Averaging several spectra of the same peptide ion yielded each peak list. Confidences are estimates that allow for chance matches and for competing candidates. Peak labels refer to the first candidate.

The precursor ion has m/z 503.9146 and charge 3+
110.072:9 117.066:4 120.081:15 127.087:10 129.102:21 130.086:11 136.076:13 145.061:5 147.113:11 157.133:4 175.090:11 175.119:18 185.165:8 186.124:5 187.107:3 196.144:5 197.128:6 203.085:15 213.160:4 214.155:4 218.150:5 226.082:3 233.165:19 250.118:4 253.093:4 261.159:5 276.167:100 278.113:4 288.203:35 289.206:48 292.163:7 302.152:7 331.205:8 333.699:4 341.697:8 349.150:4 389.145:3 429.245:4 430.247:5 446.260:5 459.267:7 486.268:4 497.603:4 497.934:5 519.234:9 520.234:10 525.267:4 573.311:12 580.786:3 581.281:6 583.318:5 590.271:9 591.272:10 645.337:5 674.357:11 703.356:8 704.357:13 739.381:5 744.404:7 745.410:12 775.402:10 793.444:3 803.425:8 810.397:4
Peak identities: 175.119 = y(1), 331.205 = y(3), 459.267 = y(4), 573.311 = y(5), 674.357 = y(6), 775.402 = y(7), 145.061 = b(2), 117.066 = a(2), 136.076 = imm Y
Interpretation: GSENYALTTNQGVR
Reliability: 90%
Other candidates: none
Modifications: none
Share of listed intensity explained: 14%
Bonds covered: 7 of 13
From protein: Catalase HPII (katE, P21179)
Position in protein: 74-87

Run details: The sample was obtained from Escherichia coli. For these spectra the fragmentation method was HCD.